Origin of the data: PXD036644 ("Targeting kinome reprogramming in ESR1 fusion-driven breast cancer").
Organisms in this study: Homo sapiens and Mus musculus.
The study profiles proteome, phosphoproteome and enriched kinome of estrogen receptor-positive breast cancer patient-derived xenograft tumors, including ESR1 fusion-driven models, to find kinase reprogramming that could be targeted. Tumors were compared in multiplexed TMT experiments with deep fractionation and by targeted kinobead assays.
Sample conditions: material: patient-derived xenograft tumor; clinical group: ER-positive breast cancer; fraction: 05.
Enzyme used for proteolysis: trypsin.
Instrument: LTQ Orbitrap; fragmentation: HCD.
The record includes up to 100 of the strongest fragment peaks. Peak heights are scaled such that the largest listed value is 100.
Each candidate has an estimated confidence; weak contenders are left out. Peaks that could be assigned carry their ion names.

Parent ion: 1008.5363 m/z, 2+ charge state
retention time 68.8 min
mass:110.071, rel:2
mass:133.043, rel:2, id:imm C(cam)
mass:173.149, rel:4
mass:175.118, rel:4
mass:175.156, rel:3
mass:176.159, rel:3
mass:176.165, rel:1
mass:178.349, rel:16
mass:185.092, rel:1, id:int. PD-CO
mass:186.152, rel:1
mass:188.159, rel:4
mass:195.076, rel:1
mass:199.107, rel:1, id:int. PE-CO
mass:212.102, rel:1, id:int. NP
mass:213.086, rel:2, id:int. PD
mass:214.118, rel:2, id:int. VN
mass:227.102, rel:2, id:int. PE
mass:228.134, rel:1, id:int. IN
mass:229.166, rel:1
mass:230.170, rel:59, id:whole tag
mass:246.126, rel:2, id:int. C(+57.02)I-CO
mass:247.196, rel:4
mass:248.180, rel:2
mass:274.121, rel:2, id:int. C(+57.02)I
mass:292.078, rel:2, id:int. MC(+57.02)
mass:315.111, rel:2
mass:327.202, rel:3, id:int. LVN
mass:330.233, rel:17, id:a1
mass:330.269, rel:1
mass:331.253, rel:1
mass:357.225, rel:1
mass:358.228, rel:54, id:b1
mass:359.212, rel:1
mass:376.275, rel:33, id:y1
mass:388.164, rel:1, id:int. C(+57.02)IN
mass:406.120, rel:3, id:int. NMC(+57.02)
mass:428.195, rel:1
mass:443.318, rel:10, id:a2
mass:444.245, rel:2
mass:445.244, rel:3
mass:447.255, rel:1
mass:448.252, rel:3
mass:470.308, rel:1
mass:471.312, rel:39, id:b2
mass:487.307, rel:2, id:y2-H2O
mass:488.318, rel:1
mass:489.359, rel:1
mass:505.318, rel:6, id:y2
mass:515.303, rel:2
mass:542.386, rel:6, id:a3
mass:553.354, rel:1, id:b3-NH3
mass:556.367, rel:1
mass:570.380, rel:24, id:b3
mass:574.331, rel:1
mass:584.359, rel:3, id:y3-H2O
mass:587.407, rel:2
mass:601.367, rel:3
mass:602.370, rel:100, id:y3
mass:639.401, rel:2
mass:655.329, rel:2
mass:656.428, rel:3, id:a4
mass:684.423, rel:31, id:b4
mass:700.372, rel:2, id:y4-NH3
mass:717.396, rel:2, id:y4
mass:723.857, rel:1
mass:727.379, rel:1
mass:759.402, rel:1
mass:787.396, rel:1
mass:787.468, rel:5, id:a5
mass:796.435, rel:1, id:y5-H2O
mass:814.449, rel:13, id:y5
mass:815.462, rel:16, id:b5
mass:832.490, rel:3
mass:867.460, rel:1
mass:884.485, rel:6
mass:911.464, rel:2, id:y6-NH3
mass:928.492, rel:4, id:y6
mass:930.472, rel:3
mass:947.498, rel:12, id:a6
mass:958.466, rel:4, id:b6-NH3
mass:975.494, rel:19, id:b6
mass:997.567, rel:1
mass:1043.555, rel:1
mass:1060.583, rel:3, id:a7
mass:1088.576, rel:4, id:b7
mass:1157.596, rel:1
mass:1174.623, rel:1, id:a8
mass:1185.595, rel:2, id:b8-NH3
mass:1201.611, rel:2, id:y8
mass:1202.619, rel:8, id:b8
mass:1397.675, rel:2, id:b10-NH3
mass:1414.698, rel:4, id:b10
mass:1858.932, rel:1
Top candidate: (+229.16)-QLVNMC(+57.02)INPDPEK(+229.16)
Match probability: 0.99
Mods: a TMT 6/10/11-plex tag on the N-terminus, carbamidomethylation on C6 and a TMT 6/10/11-plex tag on K13
Theoretical neutral mass: 2015.0586 Da
Protein match: Serine/threonine-protein kinase Nek7 (NEK7, Q8TDX7)
Position in protein: 269-281
Protein's organism: Homo sapiens